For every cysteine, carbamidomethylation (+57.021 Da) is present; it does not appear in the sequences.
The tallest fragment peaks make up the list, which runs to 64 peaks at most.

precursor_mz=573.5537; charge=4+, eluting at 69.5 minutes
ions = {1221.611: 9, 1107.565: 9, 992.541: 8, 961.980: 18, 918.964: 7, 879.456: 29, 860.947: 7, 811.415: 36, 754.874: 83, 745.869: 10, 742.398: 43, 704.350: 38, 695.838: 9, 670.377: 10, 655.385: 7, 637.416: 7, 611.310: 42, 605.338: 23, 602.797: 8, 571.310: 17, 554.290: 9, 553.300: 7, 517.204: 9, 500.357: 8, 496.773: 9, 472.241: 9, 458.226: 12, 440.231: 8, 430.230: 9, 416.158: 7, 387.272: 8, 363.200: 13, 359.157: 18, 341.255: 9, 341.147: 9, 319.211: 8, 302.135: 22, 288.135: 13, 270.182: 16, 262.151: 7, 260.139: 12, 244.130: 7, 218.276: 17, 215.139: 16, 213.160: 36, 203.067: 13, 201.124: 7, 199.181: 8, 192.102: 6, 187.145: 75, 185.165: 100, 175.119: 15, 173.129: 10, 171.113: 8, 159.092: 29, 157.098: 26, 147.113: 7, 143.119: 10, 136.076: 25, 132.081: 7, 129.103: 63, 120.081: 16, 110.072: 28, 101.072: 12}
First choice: VLGVSDVITWNDIHHK[+114.0429]TSR, near certain
Modifications: a diglycine remnant of ubiquitin on K16 | Chemical formula: C100H159N31O31 | Calculated mass: 2290.1818 Da | Error: +1.7 ppm | Bonds covered: 16 of 18 | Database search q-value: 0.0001 | Protein: E3 ubiquitin-protein ligase DTX3L (DTX3L, Q8TDB6) | Position in protein: 694-712 | Stretches of unproven order: V1-L2, S5-D6
Explained peaks: a2 = 185.17, y11++ = 754.87, int(IT-CO) = 187.15, int(GV-CO) = 129.10, y5 = 742.40, y9++ = 611.31, y10++ = 704.35, b2 = 213.16, y12++ = 811.42, y6 = 879.46, imm. W = 159.09, imm. H = 110.07, int(GV) = 157.10, y4 = 605.34, int(VSD) = 302.14, y15++ = 961.98, int(GVSD) = 359.16, b6 = 571.31, int(IT) = 215.14, b3 = 270.18, y1 = 175.12, int(SD) = 203.07, int(TW) = 288.14, y3 = 363.20, int(TW-CO) = 260.14, y11-H2O++ = 745.87, b7 = 670.38, int(LG-CO) = 143.12, y8++ = 554.29, int(TWND) = 517.20, y7++ = 496.77, y10-NH3++ = 695.84, y8 = 1107.57, y9 = 1221.61, int(LG) = 171.11, y6++ = 440.23, y9-NH3++ = 602.80, y7 = 992.54, int(WND) = 416.16, y13++ = 860.95, int(GVS) = 244.13, b6-H2O = 553.30, y2 = 262.15

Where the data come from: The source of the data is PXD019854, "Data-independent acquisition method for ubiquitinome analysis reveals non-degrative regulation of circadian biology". Origin (species): Homo sapiens. Experimental condition: strain: U2OS; material: cells; treatment: MG132 (proteasome inhibitor); dose: 10 µM; time: 4 h; medium: DMEM with 10% fetal bovine serum; extract: diGly (K-ε-GG) antibody enrichment; fraction: pool P2. Digestion was done with trypsin. Instrument: Q Exactive (fragmentation by HCD).